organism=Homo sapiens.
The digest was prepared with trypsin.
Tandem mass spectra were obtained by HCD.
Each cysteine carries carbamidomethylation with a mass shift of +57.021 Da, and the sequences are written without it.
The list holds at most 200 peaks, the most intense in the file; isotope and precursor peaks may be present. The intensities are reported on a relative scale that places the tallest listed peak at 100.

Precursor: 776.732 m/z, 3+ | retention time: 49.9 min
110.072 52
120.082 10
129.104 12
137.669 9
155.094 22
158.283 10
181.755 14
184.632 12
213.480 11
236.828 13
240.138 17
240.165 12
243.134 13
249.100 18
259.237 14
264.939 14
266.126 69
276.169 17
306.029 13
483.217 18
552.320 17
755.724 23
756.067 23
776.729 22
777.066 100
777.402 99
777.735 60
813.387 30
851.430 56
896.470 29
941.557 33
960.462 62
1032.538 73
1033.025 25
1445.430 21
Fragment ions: 110.072 (Imm-H), 120.082 (Imm-F), 243.134 (internal LE), 249.100 (b2-17), 266.126 (b2), 276.169 (y2), 552.320 (y4), 776.729 (prec^3+), 813.387 (y6), 851.430 (b7), 896.470 (y7-64), 960.462 (y7)
Top hit: HQTLELEKEFLFNM[Oxidation]YLTR [90%]
Chemical formula: C106H162N26O31S
Theoretical neutral mass: 2327.1620 Da
Bonds covered: 6 of 17
Precursor neutral mass: 2327.174 Da